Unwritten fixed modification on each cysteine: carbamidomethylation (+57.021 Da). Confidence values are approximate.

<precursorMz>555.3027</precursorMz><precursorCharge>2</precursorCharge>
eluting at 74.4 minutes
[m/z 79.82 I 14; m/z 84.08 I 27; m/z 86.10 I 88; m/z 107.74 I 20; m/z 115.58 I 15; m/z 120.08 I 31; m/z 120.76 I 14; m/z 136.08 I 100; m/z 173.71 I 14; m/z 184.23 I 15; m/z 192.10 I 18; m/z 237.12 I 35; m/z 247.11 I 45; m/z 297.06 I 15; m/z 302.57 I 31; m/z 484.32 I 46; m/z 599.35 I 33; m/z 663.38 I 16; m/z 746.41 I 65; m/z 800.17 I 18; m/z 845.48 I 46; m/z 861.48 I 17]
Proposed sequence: YTVFDVLPR (almost certain, 99%)
Chemical formula: C53H80N12O14; Calculated mass: 1108.5917 Da; Mass error: -0.8 ppm; Share of listed intensity explained: 68%; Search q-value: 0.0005; Protein match: Uncharacterized protein (ASPBRDRAFT_341015, A0A1L9U753); Residues: 1069-1077; Organism: Aspergillus brasiliensis; Observed mass: 1108.591 Da
Explained peaks:
imm Y	136.08
imm L/I	86.10
y(6)+	746.41
y(7)+	845.48
y(4)+	484.32
b(2)-H2O+	247.11
a(2)+	237.12
y(5)+	599.35
imm F	120.08

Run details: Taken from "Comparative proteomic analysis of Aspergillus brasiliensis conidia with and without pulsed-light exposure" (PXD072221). organism=Aspergillus brasiliensis CBS 101740. The sample: strain: CBS 101740; material: conidia; treatment: untreated control; dose: 0 J/cm2. The enzyme used for digestion was trypsin. These spectra were measured on Q Exactive HF.